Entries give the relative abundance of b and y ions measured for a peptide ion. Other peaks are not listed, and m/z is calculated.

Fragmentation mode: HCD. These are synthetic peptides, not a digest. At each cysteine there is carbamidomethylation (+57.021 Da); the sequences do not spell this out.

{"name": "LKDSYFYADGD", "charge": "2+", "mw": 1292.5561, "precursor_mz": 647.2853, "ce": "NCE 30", "mz": [134.045,191.066,242.186,306.093,357.213,377.130,540.194,607.309,754.377,917.440,988.477,1103.504], "intensity": [57,100,18,46,13,36,30,29,53,40,27,30], "label": ["y1","y2","b2","y3","b3","y4","y5","b5","b6","b7","b8","b9"]}

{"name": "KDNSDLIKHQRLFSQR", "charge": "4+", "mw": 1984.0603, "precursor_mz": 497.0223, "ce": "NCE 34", "mz": [175.119,244.129,303.178,357.865,390.210,400.563,403.735,438.258,467.764,475.953,514.295,536.294,543.306,560.231,581.320,600.341,604.323,619.662,650.362,656.883,673.315,713.425,770.939,786.399,814.455], "intensity": [28,3,2,18,5,7,2,4,26,15,3,100,11,17,11,91,2,32,5,32,13,11,10,3,12], "label": ["y1","b2","y2","y8^3","y3","y9^3","y6^2","y10^3","y7^2","y11^3","y12^3","y8^2","y13^3","b5","y14^3","y9^2","b15^3","y15^3","y5","y10^2","b6","y11^2","y12^2","b7","y13^2"]}

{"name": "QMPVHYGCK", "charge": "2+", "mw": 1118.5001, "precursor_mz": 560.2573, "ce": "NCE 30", "mz": [147.113,260.106,307.143,332.647,364.165,430.708,487.205,496.228,527.228,664.287,763.356,860.408,973.402,991.449], "intensity": [9,10,5,8,10,46,1,6,24,30,8,100,4,2], "label": ["y1","b2","y2","y5^2","y3","y7^2","b8^2","y8^2","y4","y5","y6","y7","b8","y8"]}

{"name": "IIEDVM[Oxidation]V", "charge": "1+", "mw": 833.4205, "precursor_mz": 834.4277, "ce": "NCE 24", "mz": [227.175,265.122,364.190,471.245,479.217,570.313,608.260,717.349,721.344], "intensity": [7,50,28,48,23,100,32,67,4], "label": ["b2","y2","y3","b4","y4","b5","y5","b6","y6"]}